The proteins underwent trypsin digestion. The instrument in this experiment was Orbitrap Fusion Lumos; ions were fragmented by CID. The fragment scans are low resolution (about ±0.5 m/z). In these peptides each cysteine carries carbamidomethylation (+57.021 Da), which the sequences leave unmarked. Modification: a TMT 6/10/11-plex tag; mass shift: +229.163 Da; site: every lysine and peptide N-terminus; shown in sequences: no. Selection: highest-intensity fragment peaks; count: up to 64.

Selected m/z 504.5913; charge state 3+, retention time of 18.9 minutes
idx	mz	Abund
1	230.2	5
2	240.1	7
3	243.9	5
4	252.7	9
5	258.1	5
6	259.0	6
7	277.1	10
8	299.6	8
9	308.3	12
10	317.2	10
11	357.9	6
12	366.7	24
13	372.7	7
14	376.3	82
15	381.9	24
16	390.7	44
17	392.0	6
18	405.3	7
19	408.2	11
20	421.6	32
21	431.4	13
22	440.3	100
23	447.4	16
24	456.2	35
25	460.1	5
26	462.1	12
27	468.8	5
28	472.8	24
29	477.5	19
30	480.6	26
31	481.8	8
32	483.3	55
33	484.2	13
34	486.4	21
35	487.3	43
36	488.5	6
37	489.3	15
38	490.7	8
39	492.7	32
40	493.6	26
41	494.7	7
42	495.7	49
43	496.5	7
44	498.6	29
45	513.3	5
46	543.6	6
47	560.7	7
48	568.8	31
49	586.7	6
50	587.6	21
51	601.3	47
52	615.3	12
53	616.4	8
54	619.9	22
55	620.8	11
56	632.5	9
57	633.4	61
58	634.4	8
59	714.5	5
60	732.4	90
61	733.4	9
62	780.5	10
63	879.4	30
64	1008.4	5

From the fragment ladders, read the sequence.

Neutral mass 1510.752 Da (precursor m/z 504.5913, 3+).

The y ions, taken from the C-terminus, build up from water plus a proton (19.018):
y1 376.3: +357.3 = K(+229.16)
y3 633.4: +257.1 = maybe A + W, or C(+57.02) + P, or E + Q, or R + T; order not shown
y4 780.5: +147.1 = tentatively F, or M(+15.99)
End of the y ladder to MH+: 731.3 = an unread stretch

b series (read from the N-terminus; start 1.007, a proton):
b? 601.3: +600.3 = an unread stretch
b? 732.4: +131.1 = M
b? 879.4: +147.0 = tentatively F, or M(+15.99)
b? 1008.4: +129.0 = E
Whole peptide (MH+, less water) minus the last b ion: 485.3 = maybe K(+229.16) + Q; order not shown

Given the precursor mass, the b ion at 1008.4 and the y ion at 376.3 break bonds that are 128.1 apart: Q

These steps get as far as [600.3]M[147.0]EQK, leaving the gaps open.

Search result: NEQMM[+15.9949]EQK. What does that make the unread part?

600.3 Da is [+229.1629]-NEQ, whose residues add up to 600.307.
147.0 Da is M[+15.9949], whose residues add up to 147.035.
Its calculated mass is 1510.753 Da, and the precursor gives 1510.752.

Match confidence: secure, 99%
Ion assignments: 376.3 (y1); 252.7 (y2^2+); 633.4 (y3); 317.2 (y3^2+); 780.5 (y4); 390.7 (y4^2+); 601.3 (b3); 732.4 (b4); 366.7 (b4^2+); 879.4 (b5); 440.3 (b5^2+); 1008.4 (b6); 568.8 (b7^2+); 486.4 (y2-18); 487.3 (y2-17); 381.9 (y4-18^2+); 447.4 (y5-18^2+); 357.9 (b4-18^2+); 431.4 (b5-18^2+); 495.7 (b6-18^2+); 456.2 (y5^2+ or b2-17); 498.6 (precursor-18^3+); 488.5 (y2-17 isotope); 634.4 (y3 isotope); 733.4 (b4 isotope)